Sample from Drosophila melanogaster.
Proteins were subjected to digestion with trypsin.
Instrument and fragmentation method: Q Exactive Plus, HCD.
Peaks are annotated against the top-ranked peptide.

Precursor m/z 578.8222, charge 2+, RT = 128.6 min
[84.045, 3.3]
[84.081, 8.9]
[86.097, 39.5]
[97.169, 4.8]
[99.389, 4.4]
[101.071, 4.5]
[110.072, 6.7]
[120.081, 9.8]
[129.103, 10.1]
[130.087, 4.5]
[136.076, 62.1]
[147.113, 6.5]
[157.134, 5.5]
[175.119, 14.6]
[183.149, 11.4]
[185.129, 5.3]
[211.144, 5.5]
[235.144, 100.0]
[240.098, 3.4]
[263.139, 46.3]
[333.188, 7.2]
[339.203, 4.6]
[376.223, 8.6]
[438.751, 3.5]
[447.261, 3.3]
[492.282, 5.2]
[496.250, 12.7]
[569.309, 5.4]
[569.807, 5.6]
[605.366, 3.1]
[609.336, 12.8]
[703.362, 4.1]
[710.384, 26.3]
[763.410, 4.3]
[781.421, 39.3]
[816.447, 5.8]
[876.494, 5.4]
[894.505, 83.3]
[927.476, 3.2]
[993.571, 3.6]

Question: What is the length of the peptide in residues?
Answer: Its length is 10 residues.

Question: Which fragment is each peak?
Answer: {"175.119": "y1", "333.188": "y3", "496.250": "y4", "609.336": "y5", "710.384": "y6", "781.421": "y7", "894.505": "y8", "993.571": "y9", "263.139": "b2", "376.223": "b3", "447.261": "b4", "763.410": "y7-H2O", "876.494": "y8-H2O", "438.751": "y8-H2O++", "235.144": "a2", "157.134": "internal LA-CO", "185.129": "internal LA", "86.097": "imm. L/I", "136.076": "imm. Y"}

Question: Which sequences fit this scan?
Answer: YVLATLYGTR (firm, 99%)

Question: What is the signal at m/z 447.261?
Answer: m/z 447.261 corresponds to b4, i.e. the first 4 residues (YVLA), charge 1+.